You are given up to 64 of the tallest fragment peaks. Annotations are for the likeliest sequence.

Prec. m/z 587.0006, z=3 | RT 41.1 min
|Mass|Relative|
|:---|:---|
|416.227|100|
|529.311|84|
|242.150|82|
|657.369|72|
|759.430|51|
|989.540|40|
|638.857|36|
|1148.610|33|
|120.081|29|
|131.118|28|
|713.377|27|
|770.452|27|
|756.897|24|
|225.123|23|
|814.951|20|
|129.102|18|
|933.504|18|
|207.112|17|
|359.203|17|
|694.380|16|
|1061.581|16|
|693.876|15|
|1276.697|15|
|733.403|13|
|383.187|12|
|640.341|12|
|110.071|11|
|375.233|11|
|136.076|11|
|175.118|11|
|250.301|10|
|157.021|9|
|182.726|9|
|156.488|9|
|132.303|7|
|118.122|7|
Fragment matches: 175.118 = y1 | 359.203 = y3 | 416.227 = y4 | 529.311 = y5 | 657.369 = y6 | 770.452 = y7 | 933.504 = y8 | 1061.581 = y9 | 1148.610 = y10 | 1276.697 = y11 | 638.857 = y11(2+) | 759.430 = y13(2+) | 242.150 = b2 | 989.540 = b8 | 640.341 = y6-NH3 | 693.876 = y12-H2O(2+) | 694.380 = y12-NH3(2+) | 814.951 = y14-NH3(2+) | 225.123 = b2-NH3 | 136.076 = immonium Y
Putative peptide: LQLQKSQYLQLGPSR
Confidence: 99%
Elemental formula: C78H131N23O23
Intensity explained: 74%
Bonds covered: 11 of 14
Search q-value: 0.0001

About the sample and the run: The sample is from Homo sapiens. Sample details: strain: HAP1; material: cells; genotype: ADO knockout, transfected with JUNB-FLAG plasmid; health: chronic myelogenous leukemia derived cell line; treatment: non-targeting control siRNA; dose: 25 nM siRNA; medium: IMDM; extract: JUNB-FLAG immunoprecipitation (Flag-Trap), Arg-C digest. Spectra were acquired by HCD fragmentation; the instrument was Orbitrap Eclipse.